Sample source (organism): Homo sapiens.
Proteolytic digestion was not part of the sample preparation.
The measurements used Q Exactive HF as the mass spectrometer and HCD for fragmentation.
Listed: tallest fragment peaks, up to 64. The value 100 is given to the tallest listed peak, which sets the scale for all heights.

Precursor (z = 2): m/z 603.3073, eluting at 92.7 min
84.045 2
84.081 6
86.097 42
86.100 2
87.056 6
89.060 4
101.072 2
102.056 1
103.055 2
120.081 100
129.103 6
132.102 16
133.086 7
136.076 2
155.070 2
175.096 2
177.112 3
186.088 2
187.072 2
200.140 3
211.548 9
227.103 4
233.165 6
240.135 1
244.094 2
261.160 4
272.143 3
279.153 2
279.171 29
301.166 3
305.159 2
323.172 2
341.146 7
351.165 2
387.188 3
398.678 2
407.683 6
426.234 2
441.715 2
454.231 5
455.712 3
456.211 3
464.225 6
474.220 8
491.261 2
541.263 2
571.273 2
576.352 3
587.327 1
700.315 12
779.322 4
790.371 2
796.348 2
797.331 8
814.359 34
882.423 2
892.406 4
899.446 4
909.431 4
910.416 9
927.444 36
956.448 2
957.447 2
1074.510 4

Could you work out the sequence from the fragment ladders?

Precursor: m/z 603.3073; charge: 2+; neutral mass: 1204.600 Da.

From the N-terminus, the b series, with one proton (1.007) as its origin:
b? 387.188: +386.181 = a gap of unknown composition
b? 474.220: +87.032 = S
b? 571.273: +97.053 = P
b? 700.315: +129.042 = E
b? 814.359: +114.044 = N
b? 927.444: +113.085 = L/I
b? 1074.510: +147.066 = F
Delta mass, final b ion to full peptide (MH+ minus water): 113.09 = L/I

Putting the steps together: <gap 386.181>SPENLFL. This is not a full sequence. Leu and Ile weigh the same, so both are written L.

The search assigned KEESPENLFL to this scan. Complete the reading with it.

386.181: KEE, 386.180 by calculation
Whole peptide: calculated 1204.598 Da, measured 1204.600.

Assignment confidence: secure
Marked peaks: {"84.045": "Imm-E-H2O", "84.081": "Imm-K-NH3", "86.097": "Imm-L/I", "87.056": "Imm-N", "102.056": "Imm-E", "120.081": "Imm-F", "132.102": "y1+", "227.103": "internal PE", "240.135": "b2-H2O+", "244.094": "internal EN", "261.160": "y2-H2O+", "279.171": "y2+", "341.146": "internal PEN", "387.188": "b3+", "398.678": "b7-H2O++", "407.683": "b7++", "454.231": "internal PENL", "455.712": "b8-NH3++", "456.211": "b4-H2O+", "464.225": "b8++", "474.220": "b4+", "571.273": "b5+", "700.315": "b6+", "796.348": "b7-H2O+", "797.331": "b7-NH3+", "814.359": "b7+", "899.446": "a8+", "909.431": "b8-H2O+", "910.416": "b8-NH3+", "927.444": "b8+", "1074.510": "b9+"}